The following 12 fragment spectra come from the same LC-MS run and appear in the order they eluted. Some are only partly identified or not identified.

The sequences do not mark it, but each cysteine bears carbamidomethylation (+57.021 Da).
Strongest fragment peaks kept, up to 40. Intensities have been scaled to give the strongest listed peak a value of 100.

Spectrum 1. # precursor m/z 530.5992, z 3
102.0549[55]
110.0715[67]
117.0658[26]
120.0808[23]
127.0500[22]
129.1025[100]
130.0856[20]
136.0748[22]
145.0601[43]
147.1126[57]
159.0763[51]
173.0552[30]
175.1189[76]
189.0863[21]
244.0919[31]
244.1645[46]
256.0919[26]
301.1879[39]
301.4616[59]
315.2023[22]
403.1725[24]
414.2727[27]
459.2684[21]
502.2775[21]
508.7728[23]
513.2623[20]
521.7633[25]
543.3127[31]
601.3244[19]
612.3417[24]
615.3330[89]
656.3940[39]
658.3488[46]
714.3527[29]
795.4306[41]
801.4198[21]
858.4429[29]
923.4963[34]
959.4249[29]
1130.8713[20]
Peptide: GSENSSENKLELGPK isolated at M+1 (99%)
Bond coverage: 9 of 14
Measured neutral mass: 1588.776 Da (M+1 peak)
Stretches of unproven order: G1-S2, S5-K9
Marked peaks: imm. E 102.0549, a2 117.0658, b2-H2O 127.0500, y1-H2O 129.1025, y1-NH3 130.0856, b2 145.0601, y1 147.1126, y2 244.1645, b3-H2O 256.0919, y3 301.1879, y4 414.2727, y5 543.3127, y11(2+) 601.3244, y6 656.3940, y12(2+) 658.3488, y13-NH3(2+) 714.3527

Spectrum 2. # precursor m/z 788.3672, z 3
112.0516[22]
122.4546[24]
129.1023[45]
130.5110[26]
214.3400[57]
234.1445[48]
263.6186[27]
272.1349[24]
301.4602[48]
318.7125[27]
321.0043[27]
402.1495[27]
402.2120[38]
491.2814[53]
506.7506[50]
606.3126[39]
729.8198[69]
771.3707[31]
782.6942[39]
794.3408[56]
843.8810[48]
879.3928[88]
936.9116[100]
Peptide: RQAQQERDEMADEVAN[+0.9840]GSLSK (90%)
Mass error: -0.9 ppm
Bond coverage: 7 of 20
Measured neutral mass: 2362.080 Da
Stretches of unproven order: R1-D8, E9-D12, G17-L19, S20-K21
Marked peaks: y1-H2O 129.1023, y2 234.1445, internal RD 272.1349, y5 491.2814, b8(2+) 506.7506, y6 606.3126, b12(2+) 729.8198, prec-NH3(3+) 782.6942, b13(2+) 794.3408, b14(2+) 843.8810, b15(2+) 879.3928, b16(2+) 936.9116

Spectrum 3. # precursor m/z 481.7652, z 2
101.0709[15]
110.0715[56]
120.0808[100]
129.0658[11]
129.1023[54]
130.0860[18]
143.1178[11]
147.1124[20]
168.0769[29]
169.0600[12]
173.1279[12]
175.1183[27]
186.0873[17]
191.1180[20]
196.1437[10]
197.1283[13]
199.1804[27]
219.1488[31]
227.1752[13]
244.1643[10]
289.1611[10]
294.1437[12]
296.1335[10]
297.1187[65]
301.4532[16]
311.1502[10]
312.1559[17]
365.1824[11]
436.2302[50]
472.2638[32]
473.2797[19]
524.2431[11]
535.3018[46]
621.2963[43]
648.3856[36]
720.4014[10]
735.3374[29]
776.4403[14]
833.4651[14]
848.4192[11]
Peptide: QGQLVFNR isolated at M+1 (99%)
Bond coverage: 7 of 7
Protein: Glutamine--tRNA ligase (QARS1, A0A8D1LML5)
Residues: 757-764
Measured neutral mass: 961.516 Da (M+1 peak)
Stretches of unproven order: none
Marked peaks: a1 101.0709, imm. F 120.0808, b2-H2O 168.0769, b2-NH3 169.0600, y1 175.1183, b2 186.0873, y2 289.1611, b3-H2O 296.1335, b3-NH3 297.1187, y3 436.2302, prec-H2O(2+) 472.2638, y4 535.3018, y5 648.3856, y6 776.4403, y7 833.4651

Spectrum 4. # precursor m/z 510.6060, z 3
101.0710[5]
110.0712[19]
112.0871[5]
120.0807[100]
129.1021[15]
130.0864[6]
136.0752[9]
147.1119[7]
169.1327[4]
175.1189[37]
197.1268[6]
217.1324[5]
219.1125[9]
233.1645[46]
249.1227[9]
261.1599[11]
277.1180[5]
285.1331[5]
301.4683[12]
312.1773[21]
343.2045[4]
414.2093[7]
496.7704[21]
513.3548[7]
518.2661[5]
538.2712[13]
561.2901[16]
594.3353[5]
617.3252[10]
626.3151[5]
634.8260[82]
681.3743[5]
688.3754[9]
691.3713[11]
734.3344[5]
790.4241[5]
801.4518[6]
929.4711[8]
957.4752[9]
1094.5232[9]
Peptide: FIFEGQIRPEHR isolated at M+1 (99%)
Bond coverage: 7 of 11
Measured neutral mass: 1528.796 Da (M+1 peak)
Stretches of unproven order: G5-R8, P9-E10
Marked peaks: imm. Q 101.0710, imm. H 110.0712, imm. R-NH3 112.0871, imm. F 120.0807, y1 175.1189, a2 233.1645, internal FE-CO 249.1227, b2 261.1599, internal FE 277.1180, y2 312.1773, y8(2+) 496.7704, y4 538.2712, y9(2+) 561.2901, y10-NH3(2+) 626.3151, y10(2+) 634.8260, y11(2+) 691.3713, y6-NH3 790.4241

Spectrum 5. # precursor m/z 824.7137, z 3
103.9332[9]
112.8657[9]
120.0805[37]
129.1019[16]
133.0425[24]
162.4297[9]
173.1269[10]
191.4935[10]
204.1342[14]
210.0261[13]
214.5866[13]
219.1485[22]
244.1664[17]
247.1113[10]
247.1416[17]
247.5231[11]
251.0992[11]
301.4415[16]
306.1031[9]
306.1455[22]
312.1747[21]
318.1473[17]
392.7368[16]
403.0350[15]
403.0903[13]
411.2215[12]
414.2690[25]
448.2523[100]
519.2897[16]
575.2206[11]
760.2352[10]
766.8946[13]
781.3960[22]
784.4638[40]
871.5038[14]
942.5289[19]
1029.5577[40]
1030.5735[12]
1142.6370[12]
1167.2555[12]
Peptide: VFCNMETGETCISASPSTVPRK isolated at M+1 (65%); else VFCN[+0.9840]METGETCISASPSTVPRK (25%)
Either deamidation, or the instrument picked a heavier isotope.
Protein: Collagen type III alpha 1 chain (COL3A1, A0A8D2BLC3)
Residues: 1297-1318
Measured neutral mass: 2471.119 Da (M+1 peak)
Marked peaks (first sequence): imm. F 120.0805, y1-H2O 129.1019, imm. C(cam) 133.0425, a2 219.1485, b2 247.1416, y7(2+) 392.7368, y14(2+) 766.8946, y7 784.4638, y8 871.5038, y9 942.5289, y10 1029.5577, y11 1142.6370

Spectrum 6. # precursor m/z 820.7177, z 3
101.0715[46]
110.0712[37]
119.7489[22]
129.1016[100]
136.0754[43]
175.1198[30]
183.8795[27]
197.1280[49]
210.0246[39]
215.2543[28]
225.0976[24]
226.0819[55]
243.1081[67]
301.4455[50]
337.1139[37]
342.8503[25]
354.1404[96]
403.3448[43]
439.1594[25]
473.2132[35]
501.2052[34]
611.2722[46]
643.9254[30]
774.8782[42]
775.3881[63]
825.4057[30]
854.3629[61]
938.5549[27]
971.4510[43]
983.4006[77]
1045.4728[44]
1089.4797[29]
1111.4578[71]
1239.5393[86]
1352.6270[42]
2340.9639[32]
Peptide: QNQFYETPVIKQENESGYER isolated at M+1 (90%); else QNQ[+0.9840]FYETPVIKQENESGYER (5%)
Either deamidation, or the instrument picked a heavier isotope.
Bond coverage: 11 of 19
Measured neutral mass: 2459.131 Da (M+1 peak)
Stretches of unproven order: Q1-N2, Q3-F4, Y5-E6, P8-V9, N14-E15, S16-E19
Marked peaks (first sequence): a1 101.0715, imm. Y 136.0754, y1 175.1198, internal PV 197.1280, b2-H2O 225.0976, b2-NH3 226.0819, b2 243.1081, b3-NH3 354.1404, b4-NH3 501.2052, y5 611.2722, y13(2+) 774.8782, y14(2+) 825.4057, y7 854.3629, y16(2+) 971.4510, y8 983.4006, b9-H2O 1089.4797, y9 1111.4578, y10 1239.5393, y11 1352.6270

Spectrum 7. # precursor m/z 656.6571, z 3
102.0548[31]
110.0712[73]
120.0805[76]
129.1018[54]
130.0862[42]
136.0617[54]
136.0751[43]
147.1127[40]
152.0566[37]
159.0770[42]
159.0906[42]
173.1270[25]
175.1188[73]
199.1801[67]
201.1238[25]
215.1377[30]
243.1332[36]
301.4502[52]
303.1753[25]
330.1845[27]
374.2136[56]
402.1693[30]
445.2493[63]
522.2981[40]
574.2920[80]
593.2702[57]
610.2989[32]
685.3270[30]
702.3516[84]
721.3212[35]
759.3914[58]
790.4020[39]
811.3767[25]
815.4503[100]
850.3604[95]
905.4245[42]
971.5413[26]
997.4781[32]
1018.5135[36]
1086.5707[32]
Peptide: RYASDQEVLDMHSFLR isolated at M+1 (99%)
Bond coverage: 9 of 15
Measured neutral mass: 1966.949 Da (M+1 peak)
Stretches of unproven order: R1-D5, S13-L15
Marked peaks: imm. E 102.0548, imm. H 110.0712, imm. F 120.0805, imm. Y 136.0751, y1 175.1188, y5(2+) 330.1845, y4 522.2981, b5 593.2702, b6 721.3212, y6 790.4020, b7 850.3604, y7 905.4245, y8 1018.5135

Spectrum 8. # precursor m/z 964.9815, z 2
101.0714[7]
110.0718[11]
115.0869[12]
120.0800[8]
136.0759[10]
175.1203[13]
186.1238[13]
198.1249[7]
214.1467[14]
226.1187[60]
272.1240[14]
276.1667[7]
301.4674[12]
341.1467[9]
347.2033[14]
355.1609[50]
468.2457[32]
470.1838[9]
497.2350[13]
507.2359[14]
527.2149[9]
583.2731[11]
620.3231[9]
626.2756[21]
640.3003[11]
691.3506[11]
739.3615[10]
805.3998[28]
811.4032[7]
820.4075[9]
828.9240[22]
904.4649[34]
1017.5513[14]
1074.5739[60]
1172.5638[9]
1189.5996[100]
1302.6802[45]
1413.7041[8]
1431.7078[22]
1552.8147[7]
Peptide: VGDPQELN[+0.9840]GIVNALCATR isolated at M+1 (90%)
Bond coverage: 14 of 17
Measured neutral mass: 1927.948 Da (M+1 peak)
Stretches of unproven order: V1-D3, P4-Q5
Marked peaks: imm. Q 101.0714, y1 175.1203, internal PQ-CO 198.1249, internal PQ 226.1187, b3 272.1240, y2 276.1667, internal DPQ 341.1467, y3 347.2033, internal PQE 355.1609, internal PQEL 468.2457, b5 497.2350, y4 507.2359, internal PQELN[+0.9840] 583.2731, y5 620.3231, b6 626.2756, y6 691.3506, b7 739.3615, y7 805.3998, y15-NH3(2+) 820.4075, y15(2+) 828.9240, y8 904.4649, y9 1017.5513, y10 1074.5739, y11-NH3 1172.5638, y11 1189.5996, y12 1302.6802, y13-H2O 1413.7041

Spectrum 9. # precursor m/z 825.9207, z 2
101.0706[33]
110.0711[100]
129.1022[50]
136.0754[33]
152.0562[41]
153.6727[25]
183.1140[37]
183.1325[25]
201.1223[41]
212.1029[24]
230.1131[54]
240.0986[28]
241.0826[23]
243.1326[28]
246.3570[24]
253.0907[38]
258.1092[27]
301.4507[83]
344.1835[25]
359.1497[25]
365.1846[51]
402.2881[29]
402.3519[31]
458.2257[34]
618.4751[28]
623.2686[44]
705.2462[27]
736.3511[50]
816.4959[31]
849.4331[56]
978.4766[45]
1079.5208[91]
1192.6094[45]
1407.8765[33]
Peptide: VTQELTELIEESMK isolated at M+1 (99%)
Bond coverage: 8 of 13
Measured neutral mass: 1649.827 Da (M+1 peak)
Stretches of unproven order: V1-T2, Q3-E4, S12-K14
Marked peaks: imm. Q 101.0706, y1-H2O 129.1022, b2-H2O 183.1140, b2 201.1223, y3 365.1846, b4 458.2257, y5 623.2686, y6 736.3511, y7 849.4331, y8 978.4766, y9 1079.5208, y10 1192.6094

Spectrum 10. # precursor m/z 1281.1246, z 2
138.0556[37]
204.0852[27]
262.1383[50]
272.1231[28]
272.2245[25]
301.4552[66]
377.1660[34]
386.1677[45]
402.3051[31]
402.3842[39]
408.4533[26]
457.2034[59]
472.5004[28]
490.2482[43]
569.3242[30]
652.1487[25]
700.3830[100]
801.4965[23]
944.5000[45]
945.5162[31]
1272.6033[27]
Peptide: [+43.0058]-DINAYNGEEPKETLPFPIIDDK (35%)
Measured neutral mass: 2560.235 Da
Marked peaks: y2 262.1383, b2 272.1231, y3 377.1660, b3 386.1677, b4 457.2034, y4 490.2482, internal PKETL 569.3242, y6 700.3830, y8 944.5000, prec-NH3(2+) 1272.6033

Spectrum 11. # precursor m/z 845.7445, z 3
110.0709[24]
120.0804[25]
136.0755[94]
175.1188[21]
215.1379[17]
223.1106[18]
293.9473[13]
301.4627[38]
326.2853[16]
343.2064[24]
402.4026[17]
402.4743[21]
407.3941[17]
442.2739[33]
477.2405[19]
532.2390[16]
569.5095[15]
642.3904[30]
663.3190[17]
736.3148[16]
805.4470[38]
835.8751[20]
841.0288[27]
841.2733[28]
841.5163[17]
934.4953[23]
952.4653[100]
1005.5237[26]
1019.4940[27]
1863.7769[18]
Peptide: YSVGQ[+0.9840]AVAYMAPGSFAEYTVVPAR (65%); else YSVGQAVAYMAPGSFAEYTVVPAR isolated at M+1 (25%)
Either deamidation, or the instrument picked a heavier isotope.
Measured neutral mass: 2534.212 Da
Marked peaks (first sequence): imm. F 120.0804, imm. Y 136.0755, y1 175.1188, a2 223.1106, y3 343.2064, y4 442.2739, y6 642.3904, y7 805.4470, y8 934.4953, y9 1005.5237

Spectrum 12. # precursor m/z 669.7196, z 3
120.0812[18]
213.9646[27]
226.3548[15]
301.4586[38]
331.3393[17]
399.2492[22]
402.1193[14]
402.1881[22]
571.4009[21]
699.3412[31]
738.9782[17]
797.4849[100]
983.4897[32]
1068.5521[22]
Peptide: RGGVEEAVGQLLPELAVLR isolated at M+1 (60%)
Measured neutral mass: 2006.137 Da (M+1 peak)
Marked peaks: y7(2+) 399.2492, y5 571.4009, b7 699.3412, y7 797.4849, b10 983.4897

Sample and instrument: Sampled organism(s): Sus scrofa domesticus. Digestion: trypsin. Mass spectrometer Q Exactive HF, fragmentation HCD.